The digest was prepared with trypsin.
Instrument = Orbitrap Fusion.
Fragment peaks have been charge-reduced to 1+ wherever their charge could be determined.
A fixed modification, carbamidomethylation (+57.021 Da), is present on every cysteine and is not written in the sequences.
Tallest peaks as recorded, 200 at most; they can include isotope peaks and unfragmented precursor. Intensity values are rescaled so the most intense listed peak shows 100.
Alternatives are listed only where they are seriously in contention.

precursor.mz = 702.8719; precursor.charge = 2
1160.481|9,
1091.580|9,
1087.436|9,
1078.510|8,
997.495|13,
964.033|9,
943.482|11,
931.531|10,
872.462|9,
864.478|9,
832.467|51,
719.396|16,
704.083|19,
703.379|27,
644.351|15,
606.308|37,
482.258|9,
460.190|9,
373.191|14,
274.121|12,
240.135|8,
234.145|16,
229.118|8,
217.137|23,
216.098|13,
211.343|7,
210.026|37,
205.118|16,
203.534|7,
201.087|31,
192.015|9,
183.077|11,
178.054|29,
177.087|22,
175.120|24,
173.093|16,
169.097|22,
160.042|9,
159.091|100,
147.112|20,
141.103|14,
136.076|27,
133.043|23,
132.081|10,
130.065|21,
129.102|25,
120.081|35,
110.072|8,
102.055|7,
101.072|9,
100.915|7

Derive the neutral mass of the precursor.
1403.729 Da, obtained as 2 × (m/z − 1.00728).

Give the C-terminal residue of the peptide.
Lysine, i.e. K.

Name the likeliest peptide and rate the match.
1. EALCVLLGSVESK (confident, 99%)

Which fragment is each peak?
ion	m/z
a1	102.055
y1-H2O	129.102
immonium C(cam)	133.043
y1	147.112
a2	173.093
b2-H2O	183.077
b2	201.087
y2	234.145
internal-LCV	373.191
y6	606.308
y7	719.396
y8	832.467
y9	931.531
b9	943.482
y10	1091.580

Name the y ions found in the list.
y1, y2, y6, y7, y8, y9 and y10.

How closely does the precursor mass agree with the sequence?
Compared with the calculated m/z (702.8738), the error amounts to -2.7 ppm.

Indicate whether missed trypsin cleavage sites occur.
No missed sites.